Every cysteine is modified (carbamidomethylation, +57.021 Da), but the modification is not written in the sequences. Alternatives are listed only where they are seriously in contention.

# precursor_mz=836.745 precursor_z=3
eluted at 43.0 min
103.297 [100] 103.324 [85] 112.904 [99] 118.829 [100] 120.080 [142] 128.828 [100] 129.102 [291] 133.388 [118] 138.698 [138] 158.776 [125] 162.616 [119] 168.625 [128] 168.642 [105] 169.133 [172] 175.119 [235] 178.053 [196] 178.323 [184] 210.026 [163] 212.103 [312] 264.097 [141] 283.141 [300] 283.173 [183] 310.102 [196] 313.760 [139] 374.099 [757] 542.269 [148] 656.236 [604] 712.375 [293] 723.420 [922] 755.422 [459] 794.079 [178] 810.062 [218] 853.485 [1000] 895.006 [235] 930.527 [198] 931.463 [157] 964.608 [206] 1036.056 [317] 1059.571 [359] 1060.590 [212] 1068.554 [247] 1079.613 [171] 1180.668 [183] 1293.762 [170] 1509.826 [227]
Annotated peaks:
y1 175.119
y6 723.420
y8 964.608
y9 1079.613
y10 1180.668
y11 1293.762
y13 1509.826
y13++ 755.422
y15++ 853.485
y19+++ 712.375
b3 374.099
b6 656.236
y19-NH3++ 1059.571
b3-CH4SO 310.102
int. PN 212.103
int. PNA 283.141
Candidate: (-17.03)-QDM(+15.99)PNAM(+15.99)PVSELTDKLGLQHLR 90%
Modified residues: cyclisation to pyroglutamate on the N-terminus, oxidation on M3 and oxidation on M7; Intensity explained: 57%; Bonds covered: 10 of 21; Observed mass: 2507.213 Da

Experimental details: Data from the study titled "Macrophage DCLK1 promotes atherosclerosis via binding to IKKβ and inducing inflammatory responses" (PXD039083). Taxonomy: Homo sapiens. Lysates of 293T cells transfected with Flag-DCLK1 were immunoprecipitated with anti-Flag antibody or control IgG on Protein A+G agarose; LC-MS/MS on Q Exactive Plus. Recorded for this sample: strain: HEK293T; material: cell lysate immunoprecipitate; genotype: Flag-DCLK1 overexpression; extract: co-immunoprecipitation. The proteins were cleaved with trypsin. MS instrument: Q Exactive Plus | fragmentation: HCD.